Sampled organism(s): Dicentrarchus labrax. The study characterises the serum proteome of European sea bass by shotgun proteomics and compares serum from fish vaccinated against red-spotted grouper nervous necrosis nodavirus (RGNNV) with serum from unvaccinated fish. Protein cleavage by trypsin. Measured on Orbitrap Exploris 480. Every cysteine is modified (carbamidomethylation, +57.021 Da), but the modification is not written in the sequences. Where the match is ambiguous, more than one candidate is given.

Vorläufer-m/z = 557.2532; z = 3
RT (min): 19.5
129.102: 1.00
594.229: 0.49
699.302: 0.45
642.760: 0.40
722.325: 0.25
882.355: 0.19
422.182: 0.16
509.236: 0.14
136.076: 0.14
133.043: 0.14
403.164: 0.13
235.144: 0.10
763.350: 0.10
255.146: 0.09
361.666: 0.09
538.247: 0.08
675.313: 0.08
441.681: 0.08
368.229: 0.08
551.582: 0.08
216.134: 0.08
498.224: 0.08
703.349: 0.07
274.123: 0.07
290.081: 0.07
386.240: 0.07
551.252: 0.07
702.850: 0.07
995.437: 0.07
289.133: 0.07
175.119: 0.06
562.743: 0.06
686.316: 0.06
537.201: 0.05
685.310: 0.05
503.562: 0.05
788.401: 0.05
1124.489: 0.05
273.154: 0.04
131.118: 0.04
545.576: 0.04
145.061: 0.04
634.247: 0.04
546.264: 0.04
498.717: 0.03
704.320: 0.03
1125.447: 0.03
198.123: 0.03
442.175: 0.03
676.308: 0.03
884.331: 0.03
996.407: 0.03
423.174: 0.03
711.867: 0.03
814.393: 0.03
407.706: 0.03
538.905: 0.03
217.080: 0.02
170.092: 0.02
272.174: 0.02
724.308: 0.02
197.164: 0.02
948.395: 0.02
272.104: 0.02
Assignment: GSKLCELCKGDCSR
Posterior probability: 99%
Next best: -
PTMs: only the fixed ones | Molecular formula: C64H112N22O24S3 | Monoisotopic mass: 1668.7382 Da | Error: -0.3 ppm | Explained intensity: 64% | Cleavages seen: 11 of 13 | Residues the ladder does not order: G10-D11, C12-S13
Peaks accounted for:
| m/z | ion |
|---|---|
| 133.043 | imm C(cam) |
| 145.061 | b2 |
| 175.119 | y1 |
| 198.123 | internal SK-H2O |
| 216.134 | internal SK |
| 255.146 | b3-H2O |
| 273.154 | b3 |
| 274.123 | internal LC |
| 289.133 | internal CK |
| 290.081 | internal CE |
| 361.666 | y6++ |
| 368.229 | b4-H2O |
| 386.240 | b4 |
| 403.164 | internal LCE |
| 422.182 | y3 |
| 441.681 | y7++ |
| 498.224 | y8++ |
| 509.236 | y12+++ |
| 538.247 | y13+++ |
| 551.252 | p-H2O+++ |
| 551.582 | p-NH3+++ |
| 562.743 | y9++ |
| 594.229 | y5 |
| 634.247 | y10-NH3++ |
| 642.760 | y10++ |
| 675.313 | b6 |
| 699.302 | y11++ |
| 704.320 | y6-H2O |
| 722.325 | y6 |
| 763.350 | y12++ |
| 788.401 | b7 |
| 882.355 | y7 |
| 995.437 | y8 |
| 1124.489 | y9 |